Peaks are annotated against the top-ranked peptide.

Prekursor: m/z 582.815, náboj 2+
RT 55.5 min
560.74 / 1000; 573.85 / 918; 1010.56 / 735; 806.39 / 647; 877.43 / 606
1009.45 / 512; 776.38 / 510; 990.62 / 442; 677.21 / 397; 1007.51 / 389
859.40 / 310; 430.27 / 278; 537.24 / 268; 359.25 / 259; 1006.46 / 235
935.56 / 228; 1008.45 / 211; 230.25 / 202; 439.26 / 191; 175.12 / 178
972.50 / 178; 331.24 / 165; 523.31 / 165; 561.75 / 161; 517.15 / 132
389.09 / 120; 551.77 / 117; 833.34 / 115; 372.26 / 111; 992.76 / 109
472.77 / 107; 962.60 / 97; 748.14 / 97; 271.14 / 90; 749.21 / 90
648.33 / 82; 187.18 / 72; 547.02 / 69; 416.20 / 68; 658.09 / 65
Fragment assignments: [(175.12, "y(1) +R"), (648.33, "y(5)"), (806.39, "y(7) +GT"), (359.25, "b(1) +[+229.1629]-E"), (416.20, "b(2) +G"), (517.15, "b(3) +T"), (677.21, "b(4) +C[+57.0215]"), (776.38, "b(5) +V"), (877.43, "b(6) +T"), (990.62, "b(7) +L"), (271.14, "y(2)-NH3"), (372.26, "y(3)-NH3"), (859.40, "b(6)-H2O"), (972.50, "b(7)-H2O"), (331.24, "a(1)"), (573.85, "prec-H2O++")]
First choice: [+229.1629]-EGTC[+57.0215]VTLR, probability 99%
Modifications: a TMT 6/10/11-plex tag on the N-terminus and carbamidomethylation on C4
Source protein: Ribosomal protein L1 (PAPYR_10299, A0ABQ8UA40)
Measured neutral mass: 1163.615 Da
Residues the ladder does not order: none

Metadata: The specimen is from Paratrimastix pyriformis. The sample: material: cells; tmt channels: differential centrifugation subcellular fractions (LOPIT). Digestion of the proteins employed trypsin. The instrument was Orbitrap Fusion, and the fragmentation method was CID. Low-resolution MS/MS; allow 0.5 m/z on fragment masses.